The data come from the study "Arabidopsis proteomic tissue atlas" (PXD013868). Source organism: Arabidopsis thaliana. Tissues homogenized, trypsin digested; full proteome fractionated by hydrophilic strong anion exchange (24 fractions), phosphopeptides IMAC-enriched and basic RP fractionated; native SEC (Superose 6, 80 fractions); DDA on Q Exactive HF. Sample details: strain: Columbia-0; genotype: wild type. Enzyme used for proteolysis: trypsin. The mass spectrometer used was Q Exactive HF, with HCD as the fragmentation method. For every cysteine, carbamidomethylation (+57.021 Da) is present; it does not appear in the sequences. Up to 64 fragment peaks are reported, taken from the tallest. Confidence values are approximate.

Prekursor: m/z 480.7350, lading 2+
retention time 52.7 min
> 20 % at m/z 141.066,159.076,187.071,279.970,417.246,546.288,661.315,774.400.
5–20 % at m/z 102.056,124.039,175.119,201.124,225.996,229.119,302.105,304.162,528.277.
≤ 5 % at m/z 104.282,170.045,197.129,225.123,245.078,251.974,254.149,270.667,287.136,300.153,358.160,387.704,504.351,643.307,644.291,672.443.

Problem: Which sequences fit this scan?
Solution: {"GELDELER": "very strong"}

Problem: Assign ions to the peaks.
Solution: 102.056 is Imm-E, 159.076 is a2, 175.119 is y1, 187.071 is b2, 201.124 is int LD-CO, 229.119 is int LD, 245.078 is int DE, 287.136 is y2-NH3, 300.153 is b3, 304.162 is y2, 358.160 is int ELD, 387.704 is y6++, 417.246 is y3, 528.277 is y4-H2O, 546.288 is y4, 643.307 is y5-H2O, 644.291 is y5-NH3, 661.315 is y5, 774.400 is y6

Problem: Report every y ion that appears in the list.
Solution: y1, y2, y3, y4, y5 and y6.

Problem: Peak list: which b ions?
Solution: b2 and b3.

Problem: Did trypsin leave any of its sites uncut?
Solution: Missed sites: 0.

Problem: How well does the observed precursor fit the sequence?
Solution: theoretical_mz=480.7353; error=-0.6 ppm.